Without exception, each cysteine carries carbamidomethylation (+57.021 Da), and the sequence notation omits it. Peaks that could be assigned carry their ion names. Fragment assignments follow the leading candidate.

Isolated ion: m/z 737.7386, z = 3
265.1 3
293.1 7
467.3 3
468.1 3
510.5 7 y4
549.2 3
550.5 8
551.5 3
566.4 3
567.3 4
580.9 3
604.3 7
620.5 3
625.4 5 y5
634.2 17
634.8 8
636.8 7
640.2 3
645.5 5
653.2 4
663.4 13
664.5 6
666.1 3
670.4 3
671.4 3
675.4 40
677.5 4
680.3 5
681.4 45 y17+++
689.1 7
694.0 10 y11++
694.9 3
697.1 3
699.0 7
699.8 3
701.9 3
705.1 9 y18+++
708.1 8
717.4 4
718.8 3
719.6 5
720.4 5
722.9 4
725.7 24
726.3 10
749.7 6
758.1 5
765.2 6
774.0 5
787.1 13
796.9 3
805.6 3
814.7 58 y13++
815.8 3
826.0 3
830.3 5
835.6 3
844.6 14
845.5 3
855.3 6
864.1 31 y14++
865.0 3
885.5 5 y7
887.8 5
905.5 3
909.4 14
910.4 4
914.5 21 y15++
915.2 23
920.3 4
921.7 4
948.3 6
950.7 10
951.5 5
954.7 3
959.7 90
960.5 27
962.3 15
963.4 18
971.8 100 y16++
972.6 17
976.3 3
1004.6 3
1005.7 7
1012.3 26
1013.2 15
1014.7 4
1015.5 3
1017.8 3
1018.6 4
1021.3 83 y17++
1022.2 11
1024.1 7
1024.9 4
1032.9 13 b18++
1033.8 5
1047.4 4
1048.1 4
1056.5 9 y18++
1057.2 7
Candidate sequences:
1. VAVNTVIQDEKEFLDHIIK, probability 99%
Modifications: none
Molecular formula: C100H163N25O31
Monoisotopic mass: 2210.1947 Da
Error: -0.3 ppm
Share of listed intensity explained: 36%

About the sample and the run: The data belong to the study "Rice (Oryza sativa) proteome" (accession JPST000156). The sample was obtained from Oryza sativa. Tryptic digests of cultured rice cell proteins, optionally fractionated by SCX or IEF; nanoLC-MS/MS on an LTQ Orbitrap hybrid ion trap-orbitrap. Sample details: material: undifferentiated cultured cells; extract: tryptic digest. Proteins were cut into peptides with trypsin. Acquisition was done on LTQ Orbitrap. Fragments were measured at unit resolution, so match them within 0.5 m/z.